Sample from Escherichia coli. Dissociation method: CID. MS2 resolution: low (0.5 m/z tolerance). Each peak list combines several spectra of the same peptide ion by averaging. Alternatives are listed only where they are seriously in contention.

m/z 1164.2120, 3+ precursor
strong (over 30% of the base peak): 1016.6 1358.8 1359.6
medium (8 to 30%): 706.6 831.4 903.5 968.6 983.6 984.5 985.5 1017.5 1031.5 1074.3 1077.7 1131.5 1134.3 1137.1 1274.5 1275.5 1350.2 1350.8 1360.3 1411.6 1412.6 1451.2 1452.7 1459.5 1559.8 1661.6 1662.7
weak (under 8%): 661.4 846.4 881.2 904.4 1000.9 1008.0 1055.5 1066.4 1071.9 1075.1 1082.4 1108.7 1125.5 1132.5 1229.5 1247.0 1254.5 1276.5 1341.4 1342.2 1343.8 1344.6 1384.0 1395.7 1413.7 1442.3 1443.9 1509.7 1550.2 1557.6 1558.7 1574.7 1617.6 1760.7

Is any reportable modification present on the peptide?
Yes. Modification(s): oxidation on M1.

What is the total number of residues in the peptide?
Residue count: 31.

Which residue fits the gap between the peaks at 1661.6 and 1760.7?
Here the gap is 99.1, a match for valine (V) with its residue mass of 99.1.

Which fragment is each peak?
y5 = 661.4 | y7 = 846.4 | y8 = 903.5 | y9 = 1031.5 | y11 = 1274.5 | y12 = 1411.6 | y12²⁺ = 706.6 | y13 = 1574.7 | y14 = 1661.6 | y14²⁺ = 831.4 | y15 = 1760.7 | y18²⁺ = 1016.6 | y19²⁺ = 1074.3 | y20²⁺ = 1131.5 | y24²⁺ = 1358.8 | y26²⁺ = 1451.2 | y29³⁺ = 1077.7 | b11 = 1229.5 | b12 = 1344.6 | b13 = 1459.5 | b15 = 1617.6 | y13-NH3 = 1557.6 | y26-H2O²⁺ = 1442.3 | y28-H2O²⁺ = 1550.2 | b9-NH3 = 984.5 | y8 isotope = 904.4 | y11 isotope = 1275.5 | y12 isotope = 1412.6 | y13-NH3 isotope = 1558.7 | y14 isotope = 1662.7

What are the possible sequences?
M(+15.99)ILTDGKPEIDDDTGLVSYHDQQGNAMQINR
Reliability: 99%
Not ruled out: none

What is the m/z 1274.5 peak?
Ion: y11. m/z: 1274.5. Corresponds to the last 11 residues (DQQGNAMQINR), charge 1+.

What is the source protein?
Uncharacterized lipoprotein YgdR (ygdR, P65294), residues 33 to 63.

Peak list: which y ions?
y5, y7, y8, y9, y11, y12, y13, y14, y15, y18, y19, y20, y24, y26 and y29.